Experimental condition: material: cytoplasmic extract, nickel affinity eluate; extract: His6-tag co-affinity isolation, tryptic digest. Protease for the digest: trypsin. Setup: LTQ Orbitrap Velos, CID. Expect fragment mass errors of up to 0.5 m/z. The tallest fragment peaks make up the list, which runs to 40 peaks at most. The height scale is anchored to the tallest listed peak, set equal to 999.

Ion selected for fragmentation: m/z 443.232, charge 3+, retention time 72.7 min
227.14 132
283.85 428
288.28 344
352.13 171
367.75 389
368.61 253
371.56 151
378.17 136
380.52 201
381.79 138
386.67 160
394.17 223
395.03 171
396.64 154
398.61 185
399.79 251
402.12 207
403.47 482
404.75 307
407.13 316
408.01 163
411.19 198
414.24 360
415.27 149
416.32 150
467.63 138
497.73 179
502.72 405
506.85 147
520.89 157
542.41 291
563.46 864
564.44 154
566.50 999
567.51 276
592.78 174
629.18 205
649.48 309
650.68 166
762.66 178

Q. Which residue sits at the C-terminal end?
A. Arginine, i.e. R.

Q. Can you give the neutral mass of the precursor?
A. From (m/z − 1.00728) × 3 we get 1326.674 Da.

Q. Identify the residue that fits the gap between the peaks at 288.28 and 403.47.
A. Spacing 115.19 -> aspartate (D), residue mass 115.03.

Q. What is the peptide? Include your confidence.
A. AMKNFGIYDLR
Match confidence: 0.99

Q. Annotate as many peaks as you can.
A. y4^2+ = 283.85 | y2 = 288.28 | b7^2+ = 381.79 | y3 = 403.47 | b9^2+ = 520.89 | y9^2+ = 563.46 | y4 = 566.50 | y4 isotope = 567.51 | y10^2+ = 629.18 | b6 = 649.48 | b6 isotope = 650.68 | b7 = 762.66